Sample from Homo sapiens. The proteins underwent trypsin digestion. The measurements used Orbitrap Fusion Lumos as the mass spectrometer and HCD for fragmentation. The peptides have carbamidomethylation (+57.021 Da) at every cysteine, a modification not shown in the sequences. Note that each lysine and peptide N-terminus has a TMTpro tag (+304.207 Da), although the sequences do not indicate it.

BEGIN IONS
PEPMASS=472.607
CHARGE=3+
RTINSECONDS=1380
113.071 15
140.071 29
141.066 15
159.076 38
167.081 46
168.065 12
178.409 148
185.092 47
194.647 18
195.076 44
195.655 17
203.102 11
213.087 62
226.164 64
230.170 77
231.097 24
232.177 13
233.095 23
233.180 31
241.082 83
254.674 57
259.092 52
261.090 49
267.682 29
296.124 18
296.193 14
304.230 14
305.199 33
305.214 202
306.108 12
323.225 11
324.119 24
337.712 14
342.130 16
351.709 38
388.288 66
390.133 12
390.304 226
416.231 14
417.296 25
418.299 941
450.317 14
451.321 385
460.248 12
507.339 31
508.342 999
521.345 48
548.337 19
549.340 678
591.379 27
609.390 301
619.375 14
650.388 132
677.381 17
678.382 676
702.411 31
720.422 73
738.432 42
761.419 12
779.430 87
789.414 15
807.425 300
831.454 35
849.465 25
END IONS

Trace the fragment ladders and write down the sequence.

The precursor appears at m/z 472.607 with charge 3+; its neutral mass is 1414.799 Da.

y ions read from the C-terminal end; the starting point is water plus a proton (19.018):
y1 451.321: +432.303 = K(+304.21)
y2 508.342: +57.021 = G
y3 609.390: +101.048 = T
y4 738.432: +129.042 = E
Beyond the last y ion, up to the whole peptide (MH+): 677.37 = an unresolved gap

b ladder (N-terminus first), start = proton (1.007):
b1 418.299: +417.292 = L/I with the terminal +304.21
b2 549.340: +131.041 = M
b3 678.382: +129.042 = E
b4 807.425: +129.043 = E
Spacing between the final b ion and MH+ minus water: 590.37 = an unresolved gap

The peptide in the match is IMEETGK, at 1414.799 Da by calculation. The masses do not tell L from I, so that choice is not read from the ladders.

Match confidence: 0.99
Peak assignments: 508.34 y2 | 418.30 b1 | 549.34 b2 | 678.38 b3 | 451.32 y1 | 609.39 y3 | 807.43 b4 | 390.30 a1 | 305.21 intact tag | 650.39 a3 | 779.43 a4 | 241.08 EE-H2O internal | 720.42 y4-H2O | 226.16 y1++ | 213.09 ET-H2O internal | 254.67 y2++ | 259.09 EE internal | 261.09 ME internal | 521.35 a2 | 738.43 y4 | 159.08 TG internal | 305.20 y3++ | 591.38 y3-H2O | 849.47 y5-H2O | 231.10 ET internal | 233.10 ME-CO internal | 141.07 TG-H2O internal | 789.41 b4-H2O | 296.19 y3-H2O++ | 390.13 MEE internal | 203.10 ET-CO internal